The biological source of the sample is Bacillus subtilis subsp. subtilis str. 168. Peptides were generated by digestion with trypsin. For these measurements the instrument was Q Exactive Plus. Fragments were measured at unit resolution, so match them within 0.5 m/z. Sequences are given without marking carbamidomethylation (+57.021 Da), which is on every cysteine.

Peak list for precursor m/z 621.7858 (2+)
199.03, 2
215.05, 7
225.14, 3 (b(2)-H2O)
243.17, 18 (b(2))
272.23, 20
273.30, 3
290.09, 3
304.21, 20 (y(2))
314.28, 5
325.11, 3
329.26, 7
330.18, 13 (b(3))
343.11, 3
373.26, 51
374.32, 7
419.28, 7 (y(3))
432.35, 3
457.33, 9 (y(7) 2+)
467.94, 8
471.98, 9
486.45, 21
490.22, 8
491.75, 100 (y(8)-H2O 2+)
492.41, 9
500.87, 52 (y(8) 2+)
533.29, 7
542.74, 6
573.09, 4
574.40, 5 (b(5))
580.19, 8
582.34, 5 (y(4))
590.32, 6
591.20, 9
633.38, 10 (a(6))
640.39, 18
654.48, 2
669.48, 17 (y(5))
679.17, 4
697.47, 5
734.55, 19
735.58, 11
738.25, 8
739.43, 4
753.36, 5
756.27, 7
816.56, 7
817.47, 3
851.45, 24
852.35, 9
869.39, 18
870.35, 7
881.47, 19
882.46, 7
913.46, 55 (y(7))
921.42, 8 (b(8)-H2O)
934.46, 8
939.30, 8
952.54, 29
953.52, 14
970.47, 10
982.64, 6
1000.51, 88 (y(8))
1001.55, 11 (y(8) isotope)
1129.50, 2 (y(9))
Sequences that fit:
1) IESPFSYDER | 0.99
Theoretical neutral mass: 1241.5564 Da
Explained intensity: 48%
Bonds covered: 7 of 9
Protein match: 3'-5' exonuclease DinG (dinG, P54394)
Position in protein: 709-718
Neutral mass: 1241.557 Da